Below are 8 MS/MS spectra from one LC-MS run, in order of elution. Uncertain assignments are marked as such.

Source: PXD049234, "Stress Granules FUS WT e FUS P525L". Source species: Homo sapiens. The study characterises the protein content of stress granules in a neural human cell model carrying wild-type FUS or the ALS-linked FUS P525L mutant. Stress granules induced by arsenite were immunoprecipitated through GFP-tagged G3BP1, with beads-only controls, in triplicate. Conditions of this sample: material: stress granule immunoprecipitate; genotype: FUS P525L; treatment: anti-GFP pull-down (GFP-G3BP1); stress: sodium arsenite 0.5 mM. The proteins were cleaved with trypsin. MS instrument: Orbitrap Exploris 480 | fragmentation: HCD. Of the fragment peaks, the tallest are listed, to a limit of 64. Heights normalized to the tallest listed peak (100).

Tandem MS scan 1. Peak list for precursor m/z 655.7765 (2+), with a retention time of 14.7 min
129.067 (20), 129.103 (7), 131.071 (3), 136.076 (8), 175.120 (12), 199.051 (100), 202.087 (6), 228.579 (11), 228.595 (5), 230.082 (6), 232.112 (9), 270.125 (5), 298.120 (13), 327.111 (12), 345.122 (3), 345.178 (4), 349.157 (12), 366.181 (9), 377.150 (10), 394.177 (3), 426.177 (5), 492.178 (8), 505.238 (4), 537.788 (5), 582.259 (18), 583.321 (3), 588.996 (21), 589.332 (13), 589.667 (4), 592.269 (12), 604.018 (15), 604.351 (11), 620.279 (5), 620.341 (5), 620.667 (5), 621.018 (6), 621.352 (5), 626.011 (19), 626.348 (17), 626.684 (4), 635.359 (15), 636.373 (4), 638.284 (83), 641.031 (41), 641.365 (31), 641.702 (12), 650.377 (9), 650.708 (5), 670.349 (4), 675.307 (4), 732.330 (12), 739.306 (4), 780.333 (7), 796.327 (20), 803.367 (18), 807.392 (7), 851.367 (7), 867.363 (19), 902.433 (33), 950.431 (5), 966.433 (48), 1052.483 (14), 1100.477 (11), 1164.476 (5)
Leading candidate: no confident match

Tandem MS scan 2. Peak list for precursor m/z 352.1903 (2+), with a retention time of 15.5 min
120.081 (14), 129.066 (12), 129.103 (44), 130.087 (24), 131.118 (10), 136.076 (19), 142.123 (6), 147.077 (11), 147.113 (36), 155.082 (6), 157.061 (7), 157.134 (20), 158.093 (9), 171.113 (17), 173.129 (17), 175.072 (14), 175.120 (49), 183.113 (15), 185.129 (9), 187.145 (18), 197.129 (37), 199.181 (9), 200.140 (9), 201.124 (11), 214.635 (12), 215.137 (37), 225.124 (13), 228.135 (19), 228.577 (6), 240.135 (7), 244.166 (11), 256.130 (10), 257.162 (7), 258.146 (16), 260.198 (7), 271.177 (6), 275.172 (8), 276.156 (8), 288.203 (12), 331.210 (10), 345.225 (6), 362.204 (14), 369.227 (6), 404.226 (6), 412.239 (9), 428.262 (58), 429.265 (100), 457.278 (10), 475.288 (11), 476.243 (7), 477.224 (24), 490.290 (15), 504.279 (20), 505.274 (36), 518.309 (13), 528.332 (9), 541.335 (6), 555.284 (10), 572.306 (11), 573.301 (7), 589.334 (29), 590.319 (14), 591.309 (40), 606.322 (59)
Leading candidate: AGASELR, 35%
Peak annotations:
120.081 14 n/a
129.066 12 b2
129.103 44 n/a
130.087 24 n/a
131.118 10 n/a
136.076 19 n/a
142.123 6 n/a
147.077 11 n/a
147.113 36 n/a
155.082 6 n/a
157.061 7 n/a
157.134 20 n/a
158.093 9 y1-NH3
171.113 17 n/a
173.129 17 n/a
175.072 14 n/a
175.120 49 y1
183.113 15 n/a
185.129 9 n/a
187.145 18 n/a
197.129 37 n/a
199.181 9 n/a
200.140 9 n/a
201.124 11 n/a
214.635 12 n/a
215.137 37 n/a
225.124 13 n/a
228.135 19 n/a
228.577 6 n/a
240.135 7 n/a
244.166 11 n/a
256.130 10 n/a
257.162 7 n/a
258.146 16 n/a
260.198 7 n/a
271.177 6 y2-NH3
275.172 8 n/a
276.156 8 n/a
288.203 12 y2
331.210 10 n/a
345.225 6 n/a
362.204 14 n/a
369.227 6 n/a
404.226 6 n/a
412.239 9 n/a
428.262 58 n/a
429.265 100 n/a
457.278 10 n/a
475.288 11 n/a
476.243 7 n/a
477.224 24 n/a
490.290 15 n/a
504.279 20 y4
505.274 36 n/a
518.309 13 n/a
528.332 9 n/a
541.335 6 n/a
555.284 10 n/a
572.306 11 n/a
573.301 7 n/a
589.334 29 n/a
590.319 14 n/a
591.309 40 n/a
606.322 59 n/a

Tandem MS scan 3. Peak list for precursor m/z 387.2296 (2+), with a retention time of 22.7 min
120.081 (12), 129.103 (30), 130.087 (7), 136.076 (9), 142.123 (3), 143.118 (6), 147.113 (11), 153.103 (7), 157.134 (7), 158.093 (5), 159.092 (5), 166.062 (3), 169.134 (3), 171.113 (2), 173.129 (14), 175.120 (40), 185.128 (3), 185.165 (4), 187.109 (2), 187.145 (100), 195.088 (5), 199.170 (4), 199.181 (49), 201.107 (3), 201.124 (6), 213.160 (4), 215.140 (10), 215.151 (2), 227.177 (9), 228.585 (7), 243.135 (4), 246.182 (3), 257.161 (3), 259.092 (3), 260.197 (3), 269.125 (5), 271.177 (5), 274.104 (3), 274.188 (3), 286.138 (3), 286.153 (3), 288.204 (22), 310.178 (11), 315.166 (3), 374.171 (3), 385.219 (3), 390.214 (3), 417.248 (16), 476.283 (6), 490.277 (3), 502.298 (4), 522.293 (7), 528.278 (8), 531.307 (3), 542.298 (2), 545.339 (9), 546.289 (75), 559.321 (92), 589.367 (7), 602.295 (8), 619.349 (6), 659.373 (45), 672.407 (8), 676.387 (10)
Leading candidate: TLGDLVR, 80%
Peak annotations:
120.081 12 n/a
129.103 30 n/a
130.087 7 n/a
136.076 9 n/a
142.123 3 n/a
143.118 6 n/a
147.113 11 n/a
153.103 7 n/a
157.134 7 n/a
158.093 5 y1-NH3
159.092 5 n/a
166.062 3 n/a
169.134 3 n/a
171.113 2 n/a
173.129 14 n/a
175.120 40 y1
185.128 3 n/a
185.165 4 n/a
187.109 2 n/a
187.145 100 a2
195.088 5 n/a
199.170 4 n/a
199.181 49 n/a
201.107 3 n/a
201.124 6 n/a
213.160 4 n/a
215.140 10 b2
215.151 2 n/a
227.177 9 n/a
228.585 7 n/a
243.135 4 n/a
246.182 3 n/a
257.161 3 y2-NH3
259.092 3 n/a
260.197 3 n/a
269.125 5 n/a
271.177 5 n/a
274.104 3 n/a
274.188 3 y2
286.138 3 int LGD
286.153 3 n/a
288.204 22 n/a
310.178 11 n/a
315.166 3 n/a
374.171 3 n/a
385.219 3 n/a
390.214 3 n/a
417.248 16 n/a
476.283 6 n/a
490.277 3 n/a
502.298 4 y4
522.293 7 n/a
528.278 8 n/a
531.307 3 n/a
542.298 2 y5-NH3
545.339 9 n/a
546.289 75 n/a
559.321 92 y5
589.367 7 n/a
602.295 8 n/a
619.349 6 n/a
659.373 45 n/a
672.407 8 y6
676.387 10 n/a

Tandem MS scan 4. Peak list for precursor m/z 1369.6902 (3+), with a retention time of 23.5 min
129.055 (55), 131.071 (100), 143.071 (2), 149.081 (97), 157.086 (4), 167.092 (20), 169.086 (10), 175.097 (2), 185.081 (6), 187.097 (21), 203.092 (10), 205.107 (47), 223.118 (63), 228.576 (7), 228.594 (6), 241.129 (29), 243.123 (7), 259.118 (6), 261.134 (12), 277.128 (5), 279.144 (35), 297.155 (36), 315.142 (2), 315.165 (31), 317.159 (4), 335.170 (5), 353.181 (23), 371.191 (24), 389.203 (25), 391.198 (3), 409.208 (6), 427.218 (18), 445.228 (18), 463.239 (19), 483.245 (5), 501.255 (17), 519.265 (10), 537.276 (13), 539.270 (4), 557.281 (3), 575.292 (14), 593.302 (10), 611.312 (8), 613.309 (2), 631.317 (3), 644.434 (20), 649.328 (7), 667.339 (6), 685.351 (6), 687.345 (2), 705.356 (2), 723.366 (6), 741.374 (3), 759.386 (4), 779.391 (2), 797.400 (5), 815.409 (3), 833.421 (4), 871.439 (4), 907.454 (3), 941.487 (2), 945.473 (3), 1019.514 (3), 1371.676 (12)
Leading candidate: none found

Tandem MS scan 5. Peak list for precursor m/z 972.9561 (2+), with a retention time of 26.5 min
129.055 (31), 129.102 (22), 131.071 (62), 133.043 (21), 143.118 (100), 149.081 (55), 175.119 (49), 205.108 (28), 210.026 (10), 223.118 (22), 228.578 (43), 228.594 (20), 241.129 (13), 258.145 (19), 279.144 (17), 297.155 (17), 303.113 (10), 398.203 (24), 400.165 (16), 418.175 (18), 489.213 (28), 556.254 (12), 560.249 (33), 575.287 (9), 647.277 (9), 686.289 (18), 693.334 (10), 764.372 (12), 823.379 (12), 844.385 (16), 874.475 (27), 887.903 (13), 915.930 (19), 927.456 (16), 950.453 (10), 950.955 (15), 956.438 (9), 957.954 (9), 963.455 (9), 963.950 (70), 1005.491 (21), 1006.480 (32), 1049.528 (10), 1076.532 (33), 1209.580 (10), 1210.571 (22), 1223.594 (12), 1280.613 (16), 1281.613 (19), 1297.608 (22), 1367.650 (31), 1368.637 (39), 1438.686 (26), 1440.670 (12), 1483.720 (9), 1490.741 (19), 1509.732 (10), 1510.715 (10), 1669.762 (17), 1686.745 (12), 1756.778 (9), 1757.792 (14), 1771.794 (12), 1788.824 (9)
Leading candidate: no reliable match

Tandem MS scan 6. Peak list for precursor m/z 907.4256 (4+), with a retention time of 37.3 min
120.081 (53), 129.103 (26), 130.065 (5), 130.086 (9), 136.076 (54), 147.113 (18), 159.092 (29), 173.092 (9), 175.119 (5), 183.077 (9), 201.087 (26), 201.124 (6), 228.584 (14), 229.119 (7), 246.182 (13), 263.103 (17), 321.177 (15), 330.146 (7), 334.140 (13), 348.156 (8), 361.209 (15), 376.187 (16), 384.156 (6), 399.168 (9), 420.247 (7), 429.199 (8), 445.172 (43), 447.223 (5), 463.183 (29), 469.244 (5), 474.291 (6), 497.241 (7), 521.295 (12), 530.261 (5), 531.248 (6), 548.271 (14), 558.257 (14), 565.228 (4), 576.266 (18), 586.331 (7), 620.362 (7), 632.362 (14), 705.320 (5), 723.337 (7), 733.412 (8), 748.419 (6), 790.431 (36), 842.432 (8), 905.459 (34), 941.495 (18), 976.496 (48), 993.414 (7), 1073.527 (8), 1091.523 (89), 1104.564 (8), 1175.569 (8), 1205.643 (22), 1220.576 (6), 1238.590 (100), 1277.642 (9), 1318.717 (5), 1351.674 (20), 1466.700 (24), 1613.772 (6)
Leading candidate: no peptide assigned

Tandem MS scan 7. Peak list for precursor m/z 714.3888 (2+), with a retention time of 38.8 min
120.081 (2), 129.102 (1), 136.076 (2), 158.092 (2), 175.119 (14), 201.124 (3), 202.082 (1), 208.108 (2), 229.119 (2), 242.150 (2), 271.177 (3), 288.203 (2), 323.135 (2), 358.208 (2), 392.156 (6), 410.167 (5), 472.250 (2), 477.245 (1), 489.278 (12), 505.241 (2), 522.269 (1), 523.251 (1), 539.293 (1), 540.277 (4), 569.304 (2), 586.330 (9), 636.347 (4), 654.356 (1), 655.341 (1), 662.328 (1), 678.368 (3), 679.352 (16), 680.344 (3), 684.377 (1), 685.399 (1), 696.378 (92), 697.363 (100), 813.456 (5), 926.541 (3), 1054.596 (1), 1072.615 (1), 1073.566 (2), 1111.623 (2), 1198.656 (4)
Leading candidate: unidentified

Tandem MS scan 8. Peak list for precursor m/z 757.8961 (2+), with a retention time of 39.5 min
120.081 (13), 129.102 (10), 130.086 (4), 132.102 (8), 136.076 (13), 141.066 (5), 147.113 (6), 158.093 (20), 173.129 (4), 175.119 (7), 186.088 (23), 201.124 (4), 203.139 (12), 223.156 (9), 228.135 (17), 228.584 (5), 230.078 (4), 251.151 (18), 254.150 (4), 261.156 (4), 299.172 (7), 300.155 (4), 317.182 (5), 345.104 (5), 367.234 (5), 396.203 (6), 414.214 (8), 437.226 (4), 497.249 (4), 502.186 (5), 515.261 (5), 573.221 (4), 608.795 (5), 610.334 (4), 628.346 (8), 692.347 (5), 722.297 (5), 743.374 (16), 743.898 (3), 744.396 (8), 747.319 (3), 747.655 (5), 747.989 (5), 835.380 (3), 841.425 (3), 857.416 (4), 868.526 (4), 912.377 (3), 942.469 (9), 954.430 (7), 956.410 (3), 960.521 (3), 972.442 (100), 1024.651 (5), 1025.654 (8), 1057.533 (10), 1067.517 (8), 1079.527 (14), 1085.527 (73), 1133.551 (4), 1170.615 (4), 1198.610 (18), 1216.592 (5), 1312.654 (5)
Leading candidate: not identified